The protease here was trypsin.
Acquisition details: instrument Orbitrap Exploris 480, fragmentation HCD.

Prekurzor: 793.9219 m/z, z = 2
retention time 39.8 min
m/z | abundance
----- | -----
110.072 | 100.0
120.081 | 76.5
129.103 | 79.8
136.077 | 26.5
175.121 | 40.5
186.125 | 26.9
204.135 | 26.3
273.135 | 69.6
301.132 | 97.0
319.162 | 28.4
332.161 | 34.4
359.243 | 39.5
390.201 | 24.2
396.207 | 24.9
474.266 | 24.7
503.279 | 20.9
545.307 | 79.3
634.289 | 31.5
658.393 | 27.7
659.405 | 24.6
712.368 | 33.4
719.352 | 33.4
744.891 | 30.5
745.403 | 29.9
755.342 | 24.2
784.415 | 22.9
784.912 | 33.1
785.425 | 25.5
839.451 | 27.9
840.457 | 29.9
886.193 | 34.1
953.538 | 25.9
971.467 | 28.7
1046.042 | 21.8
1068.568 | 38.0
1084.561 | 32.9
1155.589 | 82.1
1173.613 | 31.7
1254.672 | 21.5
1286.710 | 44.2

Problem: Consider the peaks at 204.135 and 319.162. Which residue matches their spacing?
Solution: That is a gap of 115.027, so it matches aspartate (D) (residue mass 115.027).

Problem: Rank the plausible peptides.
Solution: HYIEWIELIADGK, confident, 99%

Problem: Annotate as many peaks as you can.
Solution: 110.072 is immonium H, 129.103 is y1-H2O, 136.077 is immonium Y, 186.125 is y2-H2O, 204.135 is y2, 273.135 is a2, 301.132 is b2, 319.162 is y3, 390.201 is y4, 396.207 is b3-H2O, 503.279 is y5, 745.403 is y7, 784.912 is precursor-H2O++, 971.467 is b7, 1084.561 is b8, 1155.589 is y10-H2O, 1173.613 is y10, 1286.710 is y11